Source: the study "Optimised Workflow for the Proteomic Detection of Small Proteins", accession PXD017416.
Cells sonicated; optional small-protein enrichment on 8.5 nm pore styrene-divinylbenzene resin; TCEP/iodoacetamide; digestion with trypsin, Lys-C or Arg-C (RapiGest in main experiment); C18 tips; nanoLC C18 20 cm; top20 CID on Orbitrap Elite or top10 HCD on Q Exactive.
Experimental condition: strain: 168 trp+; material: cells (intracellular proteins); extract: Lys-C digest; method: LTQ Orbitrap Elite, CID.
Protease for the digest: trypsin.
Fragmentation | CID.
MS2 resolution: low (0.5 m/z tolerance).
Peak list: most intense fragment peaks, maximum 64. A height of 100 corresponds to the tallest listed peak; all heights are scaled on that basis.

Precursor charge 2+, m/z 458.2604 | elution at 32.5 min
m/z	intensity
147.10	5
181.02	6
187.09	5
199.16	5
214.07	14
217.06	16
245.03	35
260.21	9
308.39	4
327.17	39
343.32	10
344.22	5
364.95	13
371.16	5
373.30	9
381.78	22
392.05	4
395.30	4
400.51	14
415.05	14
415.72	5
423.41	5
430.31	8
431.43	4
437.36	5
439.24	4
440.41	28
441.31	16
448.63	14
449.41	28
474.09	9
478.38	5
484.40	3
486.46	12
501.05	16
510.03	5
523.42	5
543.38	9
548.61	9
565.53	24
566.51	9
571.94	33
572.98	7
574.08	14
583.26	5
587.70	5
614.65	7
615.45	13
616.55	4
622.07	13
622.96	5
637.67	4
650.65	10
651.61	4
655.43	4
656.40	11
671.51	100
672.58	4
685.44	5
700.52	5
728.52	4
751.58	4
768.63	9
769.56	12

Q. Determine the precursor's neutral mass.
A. It is 914.506 Da, since (m/z − 1.00728) × 2 gives that value.

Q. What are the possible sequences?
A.
  DEGQLLLK [0.98]

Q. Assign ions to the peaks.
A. 671.51 y6, 245.03 b2, 449.41 p-H2O++, 217.06 a2, 769.56 b7, 486.46 y4, 656.40 b6, 373.30 y3, 543.38 b5, 260.21 y2, 430.31 b4, 147.10 y1, 672.58 y6 13C